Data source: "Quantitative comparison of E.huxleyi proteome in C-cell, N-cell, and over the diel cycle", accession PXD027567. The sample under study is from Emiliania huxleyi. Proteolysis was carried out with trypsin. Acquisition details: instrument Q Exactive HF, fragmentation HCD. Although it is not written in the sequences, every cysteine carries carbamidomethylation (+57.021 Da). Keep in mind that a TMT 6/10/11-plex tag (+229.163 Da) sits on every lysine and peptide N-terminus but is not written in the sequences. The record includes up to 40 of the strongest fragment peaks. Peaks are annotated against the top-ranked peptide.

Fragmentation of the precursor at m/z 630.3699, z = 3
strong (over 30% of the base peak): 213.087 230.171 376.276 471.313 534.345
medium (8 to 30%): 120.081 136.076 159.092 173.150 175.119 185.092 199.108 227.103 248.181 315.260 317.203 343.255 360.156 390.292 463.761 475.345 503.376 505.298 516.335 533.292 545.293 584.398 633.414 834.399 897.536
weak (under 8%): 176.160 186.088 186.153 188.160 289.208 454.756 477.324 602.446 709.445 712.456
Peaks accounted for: 120.08 -> immonium F; 230.17 -> intact tag; 315.26 -> a1+; 343.26 -> b1+; 360.16 -> PDF internal; 376.28 -> y1+; 471.31 -> b2+; 477.32 -> y2+; 516.34 -> y3-H2O+; 534.35 -> y3+; 584.40 -> b3+; 633.41 -> y4+; 712.46 -> b4+; 897.54 -> b6+
Peptide: LQLQGQPDFVGTK
Estimated probability: 0.99
Modified residues: only the fixed ones
Calculated mass: 1888.0824 Da
Cleavages seen: 9 of 12
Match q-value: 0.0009
From protein: Mitochondrial carrier protein (EMIHUDRAFT_437063, R1BUP9)
Measured neutral mass: 1888.088 Da
Order taken from the database: G5-Q6, P7-F9